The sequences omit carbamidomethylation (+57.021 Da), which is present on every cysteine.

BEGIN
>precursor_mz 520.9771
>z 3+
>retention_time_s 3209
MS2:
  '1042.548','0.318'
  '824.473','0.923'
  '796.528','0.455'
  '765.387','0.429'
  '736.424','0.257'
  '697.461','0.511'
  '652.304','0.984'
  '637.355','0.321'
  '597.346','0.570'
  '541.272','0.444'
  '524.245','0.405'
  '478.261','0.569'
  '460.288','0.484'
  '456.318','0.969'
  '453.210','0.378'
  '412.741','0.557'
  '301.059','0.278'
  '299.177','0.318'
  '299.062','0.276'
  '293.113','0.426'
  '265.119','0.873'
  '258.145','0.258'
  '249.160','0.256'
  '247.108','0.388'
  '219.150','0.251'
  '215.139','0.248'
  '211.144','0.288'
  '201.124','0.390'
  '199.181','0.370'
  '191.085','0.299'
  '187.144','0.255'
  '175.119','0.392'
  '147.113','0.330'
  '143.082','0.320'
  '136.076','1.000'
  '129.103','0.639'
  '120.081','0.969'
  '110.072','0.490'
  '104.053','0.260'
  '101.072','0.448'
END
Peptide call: HSLDAQIVLQPLVK
Confidence: very strong, 99%
Modifications: none | Molecular formula: C71H121N19O20 | Calculated mass: 1559.9035 Da | Mass error: +3.8 ppm | Intensity explained: 32% | Protein: phosphoglucomutase (alpha-D-glucose-1,6-bisphosphate-dependent) (LOC116307973, A0A6P8J8R7) | Order not fixed by the main ion series: H1-D4, L9-Q10, P11-V13
Fragment matches:
b(6)	652.304
y(4)	456.318
y(1)-H2O	129.103
y(6)	697.461
imm(H)	110.072
y(7)	796.528
imm(Q)	101.072
b(7)	765.387
b(5)	524.245
b(4)	453.210
y(1)	147.113

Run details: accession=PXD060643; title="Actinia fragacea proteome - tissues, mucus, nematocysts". The analysed material came from Actinia fragacea. Sample details: extract: SDT buffer protein extract, trypsin digest. Peptides were generated by digestion with trypsin. Acquisition details: instrument Q Exactive HF, fragmentation HCD.